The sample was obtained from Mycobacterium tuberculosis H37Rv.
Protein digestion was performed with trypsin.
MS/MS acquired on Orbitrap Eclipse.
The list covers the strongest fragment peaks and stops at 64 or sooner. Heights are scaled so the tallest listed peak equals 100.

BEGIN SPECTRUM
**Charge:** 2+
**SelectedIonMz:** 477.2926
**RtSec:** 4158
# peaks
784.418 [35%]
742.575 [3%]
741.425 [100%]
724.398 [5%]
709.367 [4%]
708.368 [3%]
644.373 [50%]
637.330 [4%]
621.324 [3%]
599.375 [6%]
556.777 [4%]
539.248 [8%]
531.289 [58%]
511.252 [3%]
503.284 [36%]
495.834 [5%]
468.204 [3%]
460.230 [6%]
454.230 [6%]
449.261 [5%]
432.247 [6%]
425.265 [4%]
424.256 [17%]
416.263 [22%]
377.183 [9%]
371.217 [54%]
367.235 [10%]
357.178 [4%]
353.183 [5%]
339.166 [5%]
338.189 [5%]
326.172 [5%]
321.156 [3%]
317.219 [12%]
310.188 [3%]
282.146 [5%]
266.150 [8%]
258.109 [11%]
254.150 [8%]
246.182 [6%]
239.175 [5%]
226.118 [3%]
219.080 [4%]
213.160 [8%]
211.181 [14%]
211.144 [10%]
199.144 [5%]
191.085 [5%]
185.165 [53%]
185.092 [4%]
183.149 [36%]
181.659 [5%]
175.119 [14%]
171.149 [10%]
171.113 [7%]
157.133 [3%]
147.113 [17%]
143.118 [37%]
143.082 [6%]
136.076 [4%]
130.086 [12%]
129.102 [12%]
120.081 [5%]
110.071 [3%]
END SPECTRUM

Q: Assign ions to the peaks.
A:
y1: 175.119
internal IP-CO: 183.149
a2: 185.165
internal IP: 211.144
b2: 213.160
y4(2+): 266.150
internal PLD: 326.172
internal LDQ: 357.178
y6(2+): 371.217
y3: 416.263
internal PLDQ: 454.230
y4: 531.289
y5: 644.373
y6-NH3: 724.398
y6: 741.425

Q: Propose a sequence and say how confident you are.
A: {"VIPLDQIR": "99%"}